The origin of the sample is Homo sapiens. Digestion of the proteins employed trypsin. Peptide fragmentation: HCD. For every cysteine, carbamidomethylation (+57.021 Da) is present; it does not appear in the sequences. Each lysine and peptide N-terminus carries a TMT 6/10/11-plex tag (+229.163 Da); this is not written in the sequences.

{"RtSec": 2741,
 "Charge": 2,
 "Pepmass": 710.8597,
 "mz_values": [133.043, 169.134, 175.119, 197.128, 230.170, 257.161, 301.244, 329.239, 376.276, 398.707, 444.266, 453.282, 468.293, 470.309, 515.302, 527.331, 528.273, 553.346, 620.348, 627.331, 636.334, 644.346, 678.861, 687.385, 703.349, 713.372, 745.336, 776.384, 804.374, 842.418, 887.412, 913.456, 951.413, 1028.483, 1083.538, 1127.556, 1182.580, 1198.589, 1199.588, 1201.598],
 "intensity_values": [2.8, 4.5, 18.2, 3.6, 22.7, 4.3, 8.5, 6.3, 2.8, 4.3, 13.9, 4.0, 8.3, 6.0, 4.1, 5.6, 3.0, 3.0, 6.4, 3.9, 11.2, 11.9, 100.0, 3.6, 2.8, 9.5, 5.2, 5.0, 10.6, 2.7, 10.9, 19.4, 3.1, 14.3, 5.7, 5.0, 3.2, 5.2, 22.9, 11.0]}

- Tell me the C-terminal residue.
  Arginine (R).

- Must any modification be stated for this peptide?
  Yes. To be listed: oxidation on M8.

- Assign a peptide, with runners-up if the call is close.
  VDAECVPM[Oxidation]VR
Chance of being right: 98%

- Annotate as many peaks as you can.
  parent-CH4SO²⁺ = 678.861, cleaved tag = 230.170, y_8-CH4SO = 913.456, y_1 = 175.119, y_9-CH4SO = 1028.483, b_2 = 444.266, b_4 = 644.346, b_5 = 804.374, y_6-CH4SO = 713.372, a_1 = 301.244, b_1 = 329.239, b_8-CH4SO = 1083.538, a_5 = 776.384, y_2-NH3 = 257.161, b_3 = 515.302, y_5-CH4SO = 553.346, imm. C(cam) = 133.043, y_7-CH4SO = 842.418